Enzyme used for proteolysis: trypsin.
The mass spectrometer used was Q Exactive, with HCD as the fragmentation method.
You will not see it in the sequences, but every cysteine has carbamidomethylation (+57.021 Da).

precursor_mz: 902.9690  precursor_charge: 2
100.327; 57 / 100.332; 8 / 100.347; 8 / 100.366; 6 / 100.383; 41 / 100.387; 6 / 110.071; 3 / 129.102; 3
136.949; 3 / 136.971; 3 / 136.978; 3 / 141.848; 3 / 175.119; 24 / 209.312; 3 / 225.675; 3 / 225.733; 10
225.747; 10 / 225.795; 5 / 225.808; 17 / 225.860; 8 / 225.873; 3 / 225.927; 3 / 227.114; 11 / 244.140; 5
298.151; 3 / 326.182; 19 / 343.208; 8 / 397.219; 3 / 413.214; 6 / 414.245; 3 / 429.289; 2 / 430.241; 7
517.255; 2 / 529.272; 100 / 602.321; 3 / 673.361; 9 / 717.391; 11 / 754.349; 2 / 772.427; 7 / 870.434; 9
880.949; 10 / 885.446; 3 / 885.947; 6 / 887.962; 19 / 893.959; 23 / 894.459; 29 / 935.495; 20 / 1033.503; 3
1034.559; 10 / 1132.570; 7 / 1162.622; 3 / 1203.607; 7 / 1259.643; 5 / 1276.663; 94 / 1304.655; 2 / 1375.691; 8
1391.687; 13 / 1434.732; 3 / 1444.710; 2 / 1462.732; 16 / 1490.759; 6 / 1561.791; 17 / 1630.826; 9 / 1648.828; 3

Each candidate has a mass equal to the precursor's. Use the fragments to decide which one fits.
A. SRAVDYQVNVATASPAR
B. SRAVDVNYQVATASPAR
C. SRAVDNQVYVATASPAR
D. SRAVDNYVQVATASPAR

(C)
Count the b and y ions that match: 21 for A, 21 for B, 25 for C and 22 for D.

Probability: 99%
Labelled peaks: 529.272 -> b5; 1276.663 -> y12; 894.459 -> parent-17^2; 175.119 -> y1; 893.959 -> parent-18^2; 935.495 -> y9; 326.182 -> y3-17; 1561.791 -> y15; 1462.732 -> b14; 1391.687 -> y13; 227.114 -> b2-17; 1034.559 -> y10; 1630.826 -> b16; 870.434 -> b8; 673.361 -> y7; 1375.691 -> b13; 343.208 -> y3; 772.427 -> y8; 1132.570 -> b10; 430.241 -> y4; 1203.607 -> b11; 1490.759 -> y14; 413.214 -> y4-17; 244.140 -> b2; 1259.643 -> y12-17; 1162.622 -> y11; 414.245 -> b4; 602.321 -> y6; 298.151 -> b3-17; 397.219 -> b4-17; 1033.503 -> b9; 1434.732 -> a14; 754.349 -> b7-17; 1444.710 -> b14-18; 517.255 -> b9^2; 1304.655 -> b12